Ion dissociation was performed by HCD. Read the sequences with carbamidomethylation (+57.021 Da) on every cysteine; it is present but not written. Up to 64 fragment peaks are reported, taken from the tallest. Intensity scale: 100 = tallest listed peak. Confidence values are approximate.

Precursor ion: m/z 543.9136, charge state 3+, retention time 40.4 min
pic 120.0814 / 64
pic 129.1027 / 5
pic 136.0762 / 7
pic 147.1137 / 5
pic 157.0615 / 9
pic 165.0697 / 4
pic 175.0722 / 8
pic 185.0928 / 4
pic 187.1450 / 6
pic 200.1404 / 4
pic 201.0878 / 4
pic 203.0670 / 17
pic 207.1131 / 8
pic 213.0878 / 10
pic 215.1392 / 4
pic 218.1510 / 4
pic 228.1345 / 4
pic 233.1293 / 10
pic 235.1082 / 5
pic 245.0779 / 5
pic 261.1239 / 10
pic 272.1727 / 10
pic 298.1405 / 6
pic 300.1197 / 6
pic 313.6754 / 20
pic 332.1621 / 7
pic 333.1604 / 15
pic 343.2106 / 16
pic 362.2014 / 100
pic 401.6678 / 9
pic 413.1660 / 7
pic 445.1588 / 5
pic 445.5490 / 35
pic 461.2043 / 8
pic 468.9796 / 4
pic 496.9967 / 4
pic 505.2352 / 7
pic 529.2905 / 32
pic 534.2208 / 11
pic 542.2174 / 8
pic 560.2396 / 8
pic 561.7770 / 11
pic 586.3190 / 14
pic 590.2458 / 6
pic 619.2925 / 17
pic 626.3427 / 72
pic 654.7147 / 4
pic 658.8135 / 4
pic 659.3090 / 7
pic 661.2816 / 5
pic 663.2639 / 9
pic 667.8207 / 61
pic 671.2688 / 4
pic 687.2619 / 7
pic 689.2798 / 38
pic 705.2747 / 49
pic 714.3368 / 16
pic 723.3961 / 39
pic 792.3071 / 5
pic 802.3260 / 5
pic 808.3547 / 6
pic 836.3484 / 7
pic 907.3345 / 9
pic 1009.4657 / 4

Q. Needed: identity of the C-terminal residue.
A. R (arginine).

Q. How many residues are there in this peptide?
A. The peptide has 14 residues.

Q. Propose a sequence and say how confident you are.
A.
- SDPYAEEDPPWAPR 0.99

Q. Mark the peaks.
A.
y6++: 362.20
y5: 626.34
PYAEED internal: 705.27
y6: 723.40
y4: 529.29
y5++: 313.68
b2: 203.07
y3: 343.21
y12++: 714.34
b5: 534.22
DP internal: 213.09
PY-CO internal: 233.13
PY internal: 261.12
y2: 272.17
b8: 907.33
b6: 663.26
a2: 175.07
PYAE internal: 461.20
YA-CO internal: 207.11
imm. Y: 136.08
PYA internal: 332.16
PYAEE internal: 590.25
b3: 300.12
b7: 792.31
ED internal: 245.08
AEED internal: 445.16
YA internal: 235.11
DP-CO internal: 185.09
AE internal: 201.09

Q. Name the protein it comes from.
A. Abl interactor 2 (ABI2, Q9NYB9), residues 437 to 450.